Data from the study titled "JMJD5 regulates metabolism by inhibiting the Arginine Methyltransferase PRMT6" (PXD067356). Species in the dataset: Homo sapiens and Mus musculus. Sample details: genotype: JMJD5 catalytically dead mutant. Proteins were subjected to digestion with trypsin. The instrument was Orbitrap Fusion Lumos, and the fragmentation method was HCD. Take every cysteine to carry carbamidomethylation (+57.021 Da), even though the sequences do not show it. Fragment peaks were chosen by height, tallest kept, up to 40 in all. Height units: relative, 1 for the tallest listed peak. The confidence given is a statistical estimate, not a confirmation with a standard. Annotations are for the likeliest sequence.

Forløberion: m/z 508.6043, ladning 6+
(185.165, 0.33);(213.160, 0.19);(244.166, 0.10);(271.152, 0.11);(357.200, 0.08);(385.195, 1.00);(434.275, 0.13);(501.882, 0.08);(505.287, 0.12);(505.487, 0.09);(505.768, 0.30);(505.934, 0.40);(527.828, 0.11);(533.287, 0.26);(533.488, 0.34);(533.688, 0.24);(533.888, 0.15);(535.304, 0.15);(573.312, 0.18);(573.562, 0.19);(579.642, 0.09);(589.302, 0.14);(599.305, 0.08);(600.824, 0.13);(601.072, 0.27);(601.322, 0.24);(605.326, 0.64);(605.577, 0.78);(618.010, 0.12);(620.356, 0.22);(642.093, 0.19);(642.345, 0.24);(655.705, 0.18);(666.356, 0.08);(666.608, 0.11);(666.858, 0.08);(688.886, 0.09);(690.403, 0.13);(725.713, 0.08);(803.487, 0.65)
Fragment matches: {"244.166": "y2 +PK", "434.275": "y8 2+", "535.304": "y10 2+ +SD", "620.356": "y12 2+ +GL", "688.886": "y13 2+ +H", "579.642": "y16 3+ +SLC", "271.152": "b2 +RN", "385.195": "b3 +N", "599.305": "b9 2+", "505.768": "prec-NH3 6+", "505.934": "prec-NH3 6+ isotope"}
Top hit: RNNPFQFRHLSLCHGLSDLARVPSPK
Reliability: good, 90%
Mods: only the fixed ones; Monoisotopic mass: 3045.5832 Da; Error: -0.3 ppm; Explained intensity: 29%; Order not shown by the fragments: R1-N2, P4-H9, S11-C13, G15-L16, S17-D18, L19-S24, P25-K26